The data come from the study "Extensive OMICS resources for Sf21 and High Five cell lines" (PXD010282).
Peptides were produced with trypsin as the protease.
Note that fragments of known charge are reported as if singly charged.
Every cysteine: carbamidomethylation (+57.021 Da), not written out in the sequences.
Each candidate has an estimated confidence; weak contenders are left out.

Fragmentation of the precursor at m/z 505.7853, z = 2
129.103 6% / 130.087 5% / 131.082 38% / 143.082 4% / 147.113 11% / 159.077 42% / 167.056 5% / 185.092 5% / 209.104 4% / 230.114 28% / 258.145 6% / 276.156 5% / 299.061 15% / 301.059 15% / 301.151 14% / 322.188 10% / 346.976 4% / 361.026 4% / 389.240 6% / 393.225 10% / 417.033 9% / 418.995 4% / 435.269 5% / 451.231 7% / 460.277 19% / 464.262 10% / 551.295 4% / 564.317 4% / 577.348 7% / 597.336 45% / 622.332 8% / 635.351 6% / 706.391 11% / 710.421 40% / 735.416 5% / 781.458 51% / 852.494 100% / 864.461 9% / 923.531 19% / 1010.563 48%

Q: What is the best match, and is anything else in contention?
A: SAAALHALEK [99%]

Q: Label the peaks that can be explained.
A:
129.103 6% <y1-H2O> / 130.087 5% <y1-NH3> / 131.082 38% <a2> / 143.082 4% <AA internal> / 147.113 11% <y1> / 159.077 42% <b2> / 167.056 5% <?> / 185.092 5% <?> / 209.104 4% <HA internal> / 230.114 28% <b3> / 258.145 6% <y2-H2O> / 276.156 5% <y2> / 299.061 15% <?> / 301.059 15% <?> / 301.151 14% <b4> / 322.188 10% <ALH internal> / 346.976 4% <?> / 361.026 4% <?> / 389.240 6% <y3> / 393.225 10% <AALH internal> / 417.033 9% <?> / 418.995 4% <?> / 435.269 5% <LHAL internal> / 451.231 7% <HALE internal> / 460.277 19% <y4> / 464.262 10% <?> / 551.295 4% <b6> / 564.317 4% <?> / 577.348 7% <?> / 597.336 45% <y5> / 622.332 8% <b7> / 635.351 6% <?> / 706.391 11% <?> / 710.421 40% <y6> / 735.416 5% <b8> / 781.458 51% <y7> / 852.494 100% <y8> / 864.461 9% <b9> / 923.531 19% <y9> / 1010.563 48% <precursor>

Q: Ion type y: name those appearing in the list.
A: y1, y2, y3, y4, y5, y6, y7, y8 and y9.

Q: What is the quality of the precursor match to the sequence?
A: The m/z should be 505.7851 in theory, so the error is +0.4 ppm.

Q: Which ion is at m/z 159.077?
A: m/z 159.077 is assigned as b2, that is, the first 2 residues (SA), charge 1+.